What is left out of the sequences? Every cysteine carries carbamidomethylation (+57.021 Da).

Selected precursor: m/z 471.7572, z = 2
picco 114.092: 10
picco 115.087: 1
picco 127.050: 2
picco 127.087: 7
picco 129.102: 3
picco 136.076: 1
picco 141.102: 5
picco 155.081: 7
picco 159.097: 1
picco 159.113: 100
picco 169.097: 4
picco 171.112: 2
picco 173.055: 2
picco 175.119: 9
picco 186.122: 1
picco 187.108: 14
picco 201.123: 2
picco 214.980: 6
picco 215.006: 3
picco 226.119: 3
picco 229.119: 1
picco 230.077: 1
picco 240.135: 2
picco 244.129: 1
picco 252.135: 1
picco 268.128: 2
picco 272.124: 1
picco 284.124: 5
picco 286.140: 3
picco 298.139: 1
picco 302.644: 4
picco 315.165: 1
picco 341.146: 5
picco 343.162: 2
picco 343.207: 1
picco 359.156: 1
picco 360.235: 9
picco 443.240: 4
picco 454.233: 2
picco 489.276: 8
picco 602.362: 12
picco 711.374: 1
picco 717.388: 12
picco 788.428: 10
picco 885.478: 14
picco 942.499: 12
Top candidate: GPADLEGKR
Confidence: 99%
Next best: none in contention
PTMs: none
Elemental formula: C39H67N13O14
Monoisotopic mass: 941.4930 Da
Mass error: +7.2 ppm
Explained intensity: 40%
Cleavages seen: 7 of 8
From protein: Phosphoglycerate kinase (LOC100831948, I1HI25)
Taxon: Brachypodium distachyon
Cleavage: one end was not made by the enzyme
Residues whose order the peaks leave open: G7-K8
Annotated peaks:
| m/z | ion |
|---|---|
| 885.478 | y8+ |
| 942.499 | prec+ |
| 602.362 | y5+ |
| 717.388 | y6+ |
| 788.428 | y7+ |
| 175.119 | y1+ |
| 360.235 | y3+ |
| 489.276 | y4+ |
| 127.087 | a2+ |
| 155.081 | b2+ |
| 284.124 | internal-PAD |
| 341.146 | b4+ |
| 443.240 | y8++ |
| 226.119 | b3+ |
| 454.233 | b5+ |
| 343.207 | y3-NH3+ |
| 315.165 | internal-EGK |

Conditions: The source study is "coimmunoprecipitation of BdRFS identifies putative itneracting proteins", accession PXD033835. This sample is of Brachypodium distachyon origin. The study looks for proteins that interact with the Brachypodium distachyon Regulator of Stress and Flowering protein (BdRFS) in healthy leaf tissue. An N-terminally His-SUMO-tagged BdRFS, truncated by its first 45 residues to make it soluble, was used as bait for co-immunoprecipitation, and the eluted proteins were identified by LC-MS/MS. Conditions of this sample: material: leaf; health: healthy; extract: co-immunoprecipitation eluate, in-gel trypsin digest. Protein digestion was performed with trypsin. Which instrument and fragmentation? Q Exactive HF and HCD.